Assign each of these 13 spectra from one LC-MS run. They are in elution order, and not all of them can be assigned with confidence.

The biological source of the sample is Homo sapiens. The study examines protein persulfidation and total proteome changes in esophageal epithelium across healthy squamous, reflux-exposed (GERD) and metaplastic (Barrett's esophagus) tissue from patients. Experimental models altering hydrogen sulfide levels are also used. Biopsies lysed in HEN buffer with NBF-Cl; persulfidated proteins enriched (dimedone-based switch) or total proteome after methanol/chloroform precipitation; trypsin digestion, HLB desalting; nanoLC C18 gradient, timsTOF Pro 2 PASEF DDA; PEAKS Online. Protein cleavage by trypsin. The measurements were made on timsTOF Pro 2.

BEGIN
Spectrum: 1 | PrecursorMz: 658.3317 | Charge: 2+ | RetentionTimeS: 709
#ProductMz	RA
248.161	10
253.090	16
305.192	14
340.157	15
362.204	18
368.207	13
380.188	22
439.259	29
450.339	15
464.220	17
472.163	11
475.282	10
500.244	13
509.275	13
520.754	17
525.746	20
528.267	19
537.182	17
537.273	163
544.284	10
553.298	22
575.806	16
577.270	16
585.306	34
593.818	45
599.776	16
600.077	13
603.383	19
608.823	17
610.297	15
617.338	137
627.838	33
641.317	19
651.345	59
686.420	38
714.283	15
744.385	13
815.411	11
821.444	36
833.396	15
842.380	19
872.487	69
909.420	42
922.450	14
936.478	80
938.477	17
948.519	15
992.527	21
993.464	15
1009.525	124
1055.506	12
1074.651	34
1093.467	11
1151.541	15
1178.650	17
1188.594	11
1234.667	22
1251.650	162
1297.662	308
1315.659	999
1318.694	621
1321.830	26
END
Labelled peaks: {"y2": 248.161, "y5": 475.282, "y6": 603.383, "y8": 821.444, "y9": 936.478, "y10^2": 537.273, "y11^2": 593.818, "b3": 380.188, "y7-64": 686.420, "y9-64": 872.487, "y10-18^2": 528.267, "y11-17^2": 585.306, "b9-18": 993.464, "b10-18^2": 525.746, "b11-18": 1151.541, "p": 1315.659}
Suggested sequence: ELHDAM(ox)KGLGTK
Probability correct: 0.90
Also possible: none close
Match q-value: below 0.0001
Neutral mass: 1314.649 Da
Residues whose order the peaks leave open: A5-M6, G8-G10, T11-K12

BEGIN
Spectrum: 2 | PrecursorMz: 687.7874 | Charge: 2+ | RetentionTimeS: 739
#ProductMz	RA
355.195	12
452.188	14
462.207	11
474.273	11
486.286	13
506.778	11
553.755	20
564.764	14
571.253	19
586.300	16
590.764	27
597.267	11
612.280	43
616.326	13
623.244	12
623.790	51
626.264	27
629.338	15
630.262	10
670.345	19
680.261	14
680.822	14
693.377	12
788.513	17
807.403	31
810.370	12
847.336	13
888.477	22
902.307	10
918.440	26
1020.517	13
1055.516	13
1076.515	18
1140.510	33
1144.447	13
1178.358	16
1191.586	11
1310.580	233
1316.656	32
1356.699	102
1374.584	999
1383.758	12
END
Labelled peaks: {"y4": 474.273, "y7": 807.403, "y10": 1140.510, "y8-18": 918.440, "y10-64": 1076.515, "p": 1374.584}
Suggested sequence: SM(ox)GM(ox)EDAFNKGR
Probability correct: 0.90
Also possible: none close
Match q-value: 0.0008
Protein match: Plasminogen activator inhibitor 2 (SERPINB2, P05120)
Organism: Homo sapiens
Neutral mass: 1373.560 Da
Residues whose order the peaks leave open: S1-M2, G3-E5, D6-F8, N9-R12

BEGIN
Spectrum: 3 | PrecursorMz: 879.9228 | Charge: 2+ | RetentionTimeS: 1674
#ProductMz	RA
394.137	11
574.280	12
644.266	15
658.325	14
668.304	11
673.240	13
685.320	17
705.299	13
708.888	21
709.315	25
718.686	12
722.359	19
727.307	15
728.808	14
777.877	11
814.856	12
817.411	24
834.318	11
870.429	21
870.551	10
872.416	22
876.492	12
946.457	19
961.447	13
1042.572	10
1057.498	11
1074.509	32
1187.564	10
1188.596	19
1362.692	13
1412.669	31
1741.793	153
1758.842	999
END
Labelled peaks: {"y6": 817.411, "y7": 946.457, "y8": 1074.509, "y10^2": 658.325, "y11^2": 722.359, "b5": 685.320, "y8-17": 1057.498, "y12-18^2": 777.877, "b5-17": 668.304}
Suggested sequence: WEQQLQEEQEQKR
Probability correct: 0.90
Also possible: none close
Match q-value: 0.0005
Protein match: LIM domain only protein 7 (LMO7, Q8WWI1)
Organism: Homo sapiens
Neutral mass: 1757.831 Da
Residues whose order the peaks leave open: W1-E2, Q4-L5, E8-R13

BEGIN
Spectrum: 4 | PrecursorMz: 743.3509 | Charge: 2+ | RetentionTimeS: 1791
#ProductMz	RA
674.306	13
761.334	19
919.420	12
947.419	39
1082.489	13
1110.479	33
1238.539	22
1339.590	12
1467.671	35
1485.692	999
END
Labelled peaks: {"b6": 674.306, "b7": 761.334, "b8": 947.419, "b9": 1110.479, "b10": 1238.539, "b11": 1339.590, "a8": 919.420, "a9": 1082.489, "p": 1485.692}
Suggested sequence: SRTEAESWYQTK
Probability correct: 0.90
Also possible: none close
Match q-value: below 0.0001
Protein match: Keratin, type II cytoskeletal 5 (KRT5, P13647)
Organism: Homo sapiens
Neutral mass: 1484.687 Da
Residues whose order the peaks leave open: S1-E6

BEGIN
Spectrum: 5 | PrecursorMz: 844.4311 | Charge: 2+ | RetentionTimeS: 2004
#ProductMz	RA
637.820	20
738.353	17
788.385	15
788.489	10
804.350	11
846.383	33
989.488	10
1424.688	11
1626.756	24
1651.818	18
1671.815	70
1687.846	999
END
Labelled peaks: {"y8": 989.488, "y13^2": 738.353}
Suggested sequence: LVSDGNINSDRIQEK
Probability correct: 0.60
Also possible: none close
Neutral mass: 1686.848 Da

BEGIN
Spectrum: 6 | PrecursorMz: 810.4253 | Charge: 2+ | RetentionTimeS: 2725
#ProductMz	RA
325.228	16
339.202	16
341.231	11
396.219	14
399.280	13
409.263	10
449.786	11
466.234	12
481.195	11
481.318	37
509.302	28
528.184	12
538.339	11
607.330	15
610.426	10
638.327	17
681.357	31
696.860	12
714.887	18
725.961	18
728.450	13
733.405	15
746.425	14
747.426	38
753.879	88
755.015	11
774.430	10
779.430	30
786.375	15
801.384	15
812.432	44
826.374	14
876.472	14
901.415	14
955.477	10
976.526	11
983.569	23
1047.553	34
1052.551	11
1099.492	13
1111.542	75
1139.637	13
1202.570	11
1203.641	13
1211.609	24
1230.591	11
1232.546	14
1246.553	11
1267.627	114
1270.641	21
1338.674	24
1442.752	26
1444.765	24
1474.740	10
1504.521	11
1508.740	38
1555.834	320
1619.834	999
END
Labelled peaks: {"y10": 1111.542, "y12": 1267.627, "y13": 1338.674, "y15^2": 753.879, "b6": 509.302, "b8": 681.357, "b13": 1246.553, "y15-64": 1442.752, "p": 1619.834}
Suggested sequence: LPAAGVGDM(ox)VM(ox)ATVKK
Probability correct: 0.90
Also possible: none close
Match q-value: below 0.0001
Protein match: Large ribosomal subunit protein uL14 (RPL23, P62829)
Organism: Homo sapiens
Neutral mass: 1618.836 Da
Residues whose order the peaks leave open: P2-A3, G5-V6, G7-D8, M9-T13, V14-K16

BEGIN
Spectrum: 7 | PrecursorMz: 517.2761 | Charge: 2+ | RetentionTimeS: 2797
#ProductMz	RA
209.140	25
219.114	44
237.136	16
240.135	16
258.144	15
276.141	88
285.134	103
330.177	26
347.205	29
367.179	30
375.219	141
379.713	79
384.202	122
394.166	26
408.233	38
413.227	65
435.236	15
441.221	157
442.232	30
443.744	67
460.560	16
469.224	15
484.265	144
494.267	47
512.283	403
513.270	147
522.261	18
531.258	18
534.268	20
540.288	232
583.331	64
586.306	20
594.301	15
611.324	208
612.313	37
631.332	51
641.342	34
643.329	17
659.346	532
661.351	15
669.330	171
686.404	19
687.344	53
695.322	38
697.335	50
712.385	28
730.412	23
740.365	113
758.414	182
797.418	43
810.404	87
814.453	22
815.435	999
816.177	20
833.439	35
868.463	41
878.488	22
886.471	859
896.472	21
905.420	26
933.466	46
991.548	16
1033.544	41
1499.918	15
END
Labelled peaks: {"y3": 375.219, "y4": 512.283, "y5": 659.346, "y5^2": 330.177, "y6": 758.414, "y6^2": 379.713, "y7": 815.435, "y8": 886.471, "y8^2": 443.744, "b2": 219.114, "b5": 522.261, "y2-18": 258.144, "y4-18": 494.267, "y5-18": 641.342, "y7-18": 797.418, "y8-18": 868.463, "y8-17^2": 435.236, "p": 1033.544, "internal FH": 285.134, "internal VFH": 384.202, "internal GVFH": 441.221}
Suggested sequence: FAGVFHVEK
Probability correct: 0.99
Also possible: none close
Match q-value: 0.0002
Protein match: CD44 antigen (CD44, P16070)
Organism: Homo sapiens
Neutral mass: 1032.538 Da
Residues whose order the peaks leave open: V7-K9

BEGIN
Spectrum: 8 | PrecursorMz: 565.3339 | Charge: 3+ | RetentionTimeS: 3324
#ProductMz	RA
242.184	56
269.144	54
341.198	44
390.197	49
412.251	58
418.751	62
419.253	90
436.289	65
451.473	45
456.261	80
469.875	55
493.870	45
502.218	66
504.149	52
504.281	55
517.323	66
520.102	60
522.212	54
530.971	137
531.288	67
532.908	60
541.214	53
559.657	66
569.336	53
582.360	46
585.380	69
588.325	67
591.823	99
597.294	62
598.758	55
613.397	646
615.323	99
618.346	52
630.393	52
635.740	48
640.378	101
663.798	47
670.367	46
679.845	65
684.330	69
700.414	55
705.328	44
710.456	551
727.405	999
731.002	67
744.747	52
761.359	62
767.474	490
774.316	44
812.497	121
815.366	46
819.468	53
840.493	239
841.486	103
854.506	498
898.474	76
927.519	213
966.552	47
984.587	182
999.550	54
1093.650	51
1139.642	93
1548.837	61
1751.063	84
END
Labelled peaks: {"y6": 613.397, "y7": 710.456, "y8": 767.474, "y9": 854.506, "b6": 727.405, "b7": 840.493, "b8": 927.519, "y9-18^2": 418.751, "a7": 812.497, "p-17^3": 559.657, "internal LK": 242.184, "internal PPLK": 436.289}
Suggested sequence: LRETLNISGPPLKAGK
Probability correct: 0.90
Also possible: none close
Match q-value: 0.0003
Protein match: Cytosol aminopeptidase (LAP3, P28838)
Organism: Homo sapiens
Neutral mass: 1692.980 Da
Residues whose order the peaks leave open: L1-N6, P11-K16

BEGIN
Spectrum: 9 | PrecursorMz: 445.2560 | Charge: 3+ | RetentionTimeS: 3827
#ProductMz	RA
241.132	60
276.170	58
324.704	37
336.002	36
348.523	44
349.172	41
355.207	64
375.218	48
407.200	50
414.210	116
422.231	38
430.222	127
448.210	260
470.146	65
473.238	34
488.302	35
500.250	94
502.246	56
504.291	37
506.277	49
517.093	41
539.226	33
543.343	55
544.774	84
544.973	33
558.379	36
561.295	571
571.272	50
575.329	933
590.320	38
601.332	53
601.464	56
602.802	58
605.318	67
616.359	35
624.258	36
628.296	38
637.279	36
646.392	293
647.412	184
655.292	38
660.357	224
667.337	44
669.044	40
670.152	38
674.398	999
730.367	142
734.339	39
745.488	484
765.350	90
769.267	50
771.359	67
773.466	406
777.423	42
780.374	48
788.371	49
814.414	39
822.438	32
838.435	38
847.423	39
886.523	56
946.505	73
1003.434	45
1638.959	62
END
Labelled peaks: {"y4": 448.210, "y5": 561.295, "y6": 660.357, "b4": 504.291, "b5": 575.329, "b6": 674.398, "b7": 773.466, "b2-17": 241.132}
Suggested sequence: TRVFAVVITDGR
Probability correct: 0.90
Also possible: none close
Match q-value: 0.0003
Protein match: Collagen alpha-2(VI) chain (COL6A2, P12110)
Organism: Homo sapiens
Neutral mass: 1332.746 Da
Residues whose order the peaks leave open: T1-F4, T9-R12

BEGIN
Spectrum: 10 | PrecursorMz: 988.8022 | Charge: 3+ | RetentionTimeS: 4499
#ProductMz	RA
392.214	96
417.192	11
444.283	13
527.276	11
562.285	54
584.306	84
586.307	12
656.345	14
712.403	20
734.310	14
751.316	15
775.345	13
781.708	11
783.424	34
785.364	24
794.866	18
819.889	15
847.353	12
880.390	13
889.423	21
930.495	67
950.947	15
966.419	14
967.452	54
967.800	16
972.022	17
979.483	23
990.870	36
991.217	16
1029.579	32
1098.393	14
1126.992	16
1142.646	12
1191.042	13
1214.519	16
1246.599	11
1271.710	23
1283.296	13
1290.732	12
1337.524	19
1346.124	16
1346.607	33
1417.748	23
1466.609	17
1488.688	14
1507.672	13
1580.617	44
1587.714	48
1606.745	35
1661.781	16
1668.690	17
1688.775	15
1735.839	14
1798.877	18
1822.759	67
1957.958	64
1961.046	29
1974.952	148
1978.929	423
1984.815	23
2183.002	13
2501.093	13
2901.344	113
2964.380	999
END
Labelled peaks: {"y5": 584.306, "y6": 712.403, "y7": 783.424, "y7^2": 392.214, "y8": 930.495, "y9": 1029.579, "y10": 1142.646, "y11": 1271.710, "b12": 1337.524, "b14": 1580.617, "b15^2": 847.353, "b16": 1822.759, "b20^2": 1126.992, "b21^2": 1191.042, "p": 2964.380}
Suggested sequence: AM(ox)EEM(ox)NGKDLEGENIEIVFAKPPDQK
Probability correct: 0.90
Also possible: none close
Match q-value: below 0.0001
Protein match: Heterogeneous nuclear ribonucleoprotein Q (SYNCRIP, O60506)
Organism: Homo sapiens
Neutral mass: 2963.385 Da
Residues whose order the peaks leave open: A1-G12, E13-N14, P22-K26

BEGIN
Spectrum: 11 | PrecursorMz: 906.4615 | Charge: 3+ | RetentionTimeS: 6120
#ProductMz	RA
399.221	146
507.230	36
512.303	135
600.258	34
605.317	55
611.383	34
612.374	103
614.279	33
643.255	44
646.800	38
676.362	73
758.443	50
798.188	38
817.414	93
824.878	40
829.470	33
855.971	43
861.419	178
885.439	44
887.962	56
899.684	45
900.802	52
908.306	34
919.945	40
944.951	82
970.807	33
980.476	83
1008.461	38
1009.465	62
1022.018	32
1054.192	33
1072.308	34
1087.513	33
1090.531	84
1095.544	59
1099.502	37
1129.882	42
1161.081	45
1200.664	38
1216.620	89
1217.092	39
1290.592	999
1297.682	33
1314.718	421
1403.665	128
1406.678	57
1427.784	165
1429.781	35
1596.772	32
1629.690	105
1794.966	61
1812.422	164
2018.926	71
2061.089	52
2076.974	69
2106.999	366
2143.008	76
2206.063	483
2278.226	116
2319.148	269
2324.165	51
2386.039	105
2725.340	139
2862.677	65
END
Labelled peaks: {"y5": 605.317, "y8": 861.419, "y9": 1008.461, "y12": 1290.592, "y13": 1403.665, "y17^2": 944.951, "y18^2": 980.476, "y19": 2106.999, "y20": 2206.063, "y21": 2319.148, "y22^2": 1216.620, "b4": 399.221, "b5": 512.303, "b6": 611.383, "b7": 758.443, "b8": 829.470, "b12": 1314.718, "b13": 1427.784, "b12-17": 1297.682, "p-17^3": 900.802}
Suggested sequence: DAVLLVFANKQDLPNAM(ox)NAAEITDK
Probability correct: 0.99
Also possible: none close
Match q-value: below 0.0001
Neutral mass: 2716.363 Da
Residues whose order the peaks leave open: D1-V3, N9-D12, P14-A16, N18-A20, E21-K25

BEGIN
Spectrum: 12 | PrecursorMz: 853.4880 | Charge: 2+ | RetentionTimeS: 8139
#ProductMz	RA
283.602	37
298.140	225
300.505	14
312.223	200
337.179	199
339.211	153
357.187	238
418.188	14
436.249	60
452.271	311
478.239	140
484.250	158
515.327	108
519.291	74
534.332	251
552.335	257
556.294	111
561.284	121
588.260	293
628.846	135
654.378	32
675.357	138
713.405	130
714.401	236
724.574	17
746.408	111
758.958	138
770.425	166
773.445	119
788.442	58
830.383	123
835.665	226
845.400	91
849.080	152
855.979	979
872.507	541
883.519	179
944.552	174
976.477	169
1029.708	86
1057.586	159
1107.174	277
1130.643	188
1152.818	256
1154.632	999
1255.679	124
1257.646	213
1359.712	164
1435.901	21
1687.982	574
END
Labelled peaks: {"y5": 561.284, "y8": 872.507, "y10": 1057.586, "y11": 1154.632, "y12": 1255.679, "b5": 552.335, "b7-17": 746.408}
Suggested sequence: (pyro)-QLLLTPNAVVIVEDAK
Probability correct: 0.90
Also possible: none close
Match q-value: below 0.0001
Protein match: Unconventional myosin-Ic (MYO1C, O00159)
Organism: Homo sapiens
Neutral mass: 1704.961 Da
Residues whose order the peaks leave open: Q1-L4, N7-A8, V9-I11, V12-K16

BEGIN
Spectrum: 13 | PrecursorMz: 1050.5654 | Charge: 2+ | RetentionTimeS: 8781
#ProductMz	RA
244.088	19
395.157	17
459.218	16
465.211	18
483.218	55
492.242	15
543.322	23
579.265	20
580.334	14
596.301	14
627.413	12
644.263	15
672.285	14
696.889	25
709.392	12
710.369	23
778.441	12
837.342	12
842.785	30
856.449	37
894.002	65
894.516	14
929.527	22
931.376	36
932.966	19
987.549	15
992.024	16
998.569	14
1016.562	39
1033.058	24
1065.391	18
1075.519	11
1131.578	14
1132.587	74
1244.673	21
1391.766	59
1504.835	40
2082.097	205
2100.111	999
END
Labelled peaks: {"y9": 1016.562, "y10": 1131.578, "y11": 1244.673, "y12": 1391.766, "y13": 1504.835, "b2": 244.088, "b5": 483.218, "b6": 596.301, "b7": 709.392, "b8": 856.449, "y9-18": 998.569, "b4-17": 395.157, "b5-18": 465.211, "b6-17": 579.265, "p": 2100.111}
Suggested sequence: ENAPAIIFIDEIDAIATKR
Probability correct: 0.90
Also possible: none close
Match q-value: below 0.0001
Protein match: 26S proteasome regulatory subunit 6B (PSMC4, P43686)
Organism: Homo sapiens
Neutral mass: 2099.116 Da
Residues whose order the peaks leave open: E1-N2, A3-A5, E11-R19